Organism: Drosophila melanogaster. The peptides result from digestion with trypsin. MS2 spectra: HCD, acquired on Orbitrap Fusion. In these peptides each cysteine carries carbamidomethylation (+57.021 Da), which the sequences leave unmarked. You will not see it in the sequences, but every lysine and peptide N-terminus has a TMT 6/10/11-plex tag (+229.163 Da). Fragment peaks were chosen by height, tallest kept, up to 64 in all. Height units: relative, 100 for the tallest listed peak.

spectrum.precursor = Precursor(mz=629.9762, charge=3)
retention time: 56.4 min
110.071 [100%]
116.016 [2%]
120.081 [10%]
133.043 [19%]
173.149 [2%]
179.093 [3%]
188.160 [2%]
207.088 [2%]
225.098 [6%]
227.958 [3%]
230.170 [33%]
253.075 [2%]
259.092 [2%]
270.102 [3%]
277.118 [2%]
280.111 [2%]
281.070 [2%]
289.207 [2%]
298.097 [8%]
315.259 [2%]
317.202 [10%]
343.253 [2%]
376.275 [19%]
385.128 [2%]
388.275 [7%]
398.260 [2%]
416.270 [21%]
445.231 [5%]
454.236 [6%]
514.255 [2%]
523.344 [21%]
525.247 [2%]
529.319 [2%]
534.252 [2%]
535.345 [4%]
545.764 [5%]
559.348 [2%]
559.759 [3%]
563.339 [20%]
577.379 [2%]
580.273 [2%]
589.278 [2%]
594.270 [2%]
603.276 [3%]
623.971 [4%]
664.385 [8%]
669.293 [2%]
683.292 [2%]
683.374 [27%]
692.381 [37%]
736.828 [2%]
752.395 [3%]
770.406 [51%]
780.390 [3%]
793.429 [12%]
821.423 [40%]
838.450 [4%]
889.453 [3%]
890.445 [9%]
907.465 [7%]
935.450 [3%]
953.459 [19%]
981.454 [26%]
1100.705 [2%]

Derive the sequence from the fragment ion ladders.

Given a precursor m/z of 629.9762 and a charge of 3+, the neutral mass equals 1886.907 Da.

The y ions, taken from the C-terminus, build up from water plus a proton (19.018):
y1 376.275: +357.257 = K(+229.16)
y2 523.344: +147.069 = F
y3 683.374: +160.030 = C(+57.02)
y4 770.406: +87.032 = S
y5 907.465: +137.059 = H
From the final y ion to the full peptide (MH+): 980.45 = a gap (residues unknown)

Stepping through the b ions from the N-terminus, beginning from a proton (1.007):
b1 317.202: +316.195 = S with the terminal +229.16
b2 416.270: +99.068 = V
b3 563.339: +147.069 = F
b4 692.381: +129.042 = E
b5 821.423: +129.042 = E
b6 981.454: +160.031 = C(+57.02)

This spectrum was matched to SVFEECHSCFK, which has a computed mass of 1886.906 Da.

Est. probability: 0.99
Fragment ions: 376.275 -> y_1, 523.344 -> y_2, 683.374 -> y_3, 770.406 -> y_4, 907.465 -> y_5, 454.236 -> y_5^2+, 534.252 -> y_6^2+, 736.828 -> y_9^2+, 317.202 -> b_1, 416.270 -> b_2, 563.339 -> b_3, 692.381 -> b_4, 821.423 -> b_5, 981.454 -> b_6, 559.759 -> b_7^2+, 603.276 -> b_8^2+, 683.292 -> b_9^2+, 752.395 -> y_4-H2O, 889.453 -> y_5-H2O, 890.445 -> y_5-NH3, 445.231 -> y_5-H2O^2+, 525.247 -> y_6-H2O^2+, 398.260 -> b_2-H2O, 594.270 -> b_8-H2O^2+, 289.207 -> a_1, 388.275 -> a_2, 535.345 -> a_3, 664.385 -> a_4, 793.429 -> a_5, 953.459 -> a_6, 623.971 -> parent-H2O^3+, 207.088 -> internal HS-H2O, 225.098 -> internal HS, 259.092 -> internal EE, 270.102 -> internal CH-CO, 277.118 -> internal FE, 298.097 -> internal CH, 385.128 -> internal CHS, 110.071 -> Imm-H, 120.081 -> Imm-F, 133.043 -> Imm-C(cam), 230.170 -> whole tag